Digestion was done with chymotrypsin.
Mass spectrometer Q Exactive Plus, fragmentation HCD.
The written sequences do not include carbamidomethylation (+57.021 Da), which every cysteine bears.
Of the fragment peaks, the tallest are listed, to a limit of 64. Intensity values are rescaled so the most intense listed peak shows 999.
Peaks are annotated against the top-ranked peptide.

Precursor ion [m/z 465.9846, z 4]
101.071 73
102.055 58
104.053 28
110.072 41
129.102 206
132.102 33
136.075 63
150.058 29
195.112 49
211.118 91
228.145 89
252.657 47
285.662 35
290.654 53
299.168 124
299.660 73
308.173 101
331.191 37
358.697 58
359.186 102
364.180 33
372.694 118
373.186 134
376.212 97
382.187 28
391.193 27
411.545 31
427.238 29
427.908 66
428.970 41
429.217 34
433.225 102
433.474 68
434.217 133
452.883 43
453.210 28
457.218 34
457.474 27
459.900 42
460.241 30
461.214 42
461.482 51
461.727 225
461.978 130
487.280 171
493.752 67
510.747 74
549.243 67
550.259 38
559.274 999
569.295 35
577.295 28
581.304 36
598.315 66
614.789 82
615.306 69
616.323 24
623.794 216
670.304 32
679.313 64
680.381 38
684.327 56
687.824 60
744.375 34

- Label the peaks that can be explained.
  y1 150.06
y4 434.22
y5 549.24
y8²⁺ 461.21
y9²⁺ 510.75
y10²⁺ 559.27
y10³⁺ 373.19
y11²⁺ 623.79
y12²⁺ 687.82
b2 228.15
b3 359.19
b4 487.28
b5²⁺ 308.17
b6 744.38
b6²⁺ 372.69
y11-H2O²⁺ 614.79
y12-NH3²⁺ 679.31
b2-NH3 211.12
b5-NH3 598.32
b5-H2O²⁺ 299.17
b5-NH3²⁺ 299.66
b6-NH3²⁺ 364.18
a3 331.19
prec-H2O⁴⁺ 461.48
prec-NH3⁴⁺ 461.73
PVRTDD internal 684.33
imm(Q) 101.07
imm(E) 102.06
imm(M) 104.05
prec-NH3⁴⁺ M+1 461.98

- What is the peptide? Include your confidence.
  1. ARMKQEPVRTDDGRAM	0.99

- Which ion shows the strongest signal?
  m/z 559.274 is due to y10²⁺, that is, the last 10 residues (PVRTDDGRAM), charge 2+.

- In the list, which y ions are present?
  y1, y4, y5, y8, y9, y10, y11 and y12.

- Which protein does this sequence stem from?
  Rho-related GTP-binding protein RhoB (RHOB, P62745), residues 132 to 147.